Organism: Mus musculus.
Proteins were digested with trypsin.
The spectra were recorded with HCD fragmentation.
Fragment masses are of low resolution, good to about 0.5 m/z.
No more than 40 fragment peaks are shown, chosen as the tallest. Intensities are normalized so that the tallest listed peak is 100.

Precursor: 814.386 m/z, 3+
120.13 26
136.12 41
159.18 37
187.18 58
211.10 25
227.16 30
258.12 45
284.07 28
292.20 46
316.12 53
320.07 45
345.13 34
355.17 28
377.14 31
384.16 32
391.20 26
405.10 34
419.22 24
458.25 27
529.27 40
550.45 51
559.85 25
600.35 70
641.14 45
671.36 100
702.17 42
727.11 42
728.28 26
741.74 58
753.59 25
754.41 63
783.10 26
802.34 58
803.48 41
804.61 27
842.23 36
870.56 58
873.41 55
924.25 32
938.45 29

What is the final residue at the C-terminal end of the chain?
Arginine, symbol R.

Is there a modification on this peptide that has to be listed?
Yes, the peptide has carbamidomethylation on C8.

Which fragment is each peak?
y(3) +VAR (345.13); y(4) +L (458.25); y(5) +A (529.27); y(6) +A (600.35); y(7) +A (671.36); y(8) +M (802.34); y(9) +A (873.41); y(11)++ +PE (550.45); y(16)++ (741.74); y(18)++ +PC[Carbamidomethyl] (870.56); b(3) +FGD (320.07); b(4) +V (419.22); b(6) +PW (702.17); a(4) or b(7)-H2O++ (391.20); immonium F (120.13); immonium W (159.18)

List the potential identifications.
FGDVPWPC[Carbamidomethyl]PGGGDPEAMAAALVAR
Match confidence: very strong, 99%

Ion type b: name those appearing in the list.
b3, b4 and b6.

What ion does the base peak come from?
m/z 671.36, ion y(7), the last 7 residues (AAALVAR), charge 1+.

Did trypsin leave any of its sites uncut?
No.

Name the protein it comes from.
NF-kappa-B inhibitor-like protein 1 (Nfkbil1, O88995), residues 297 to 320.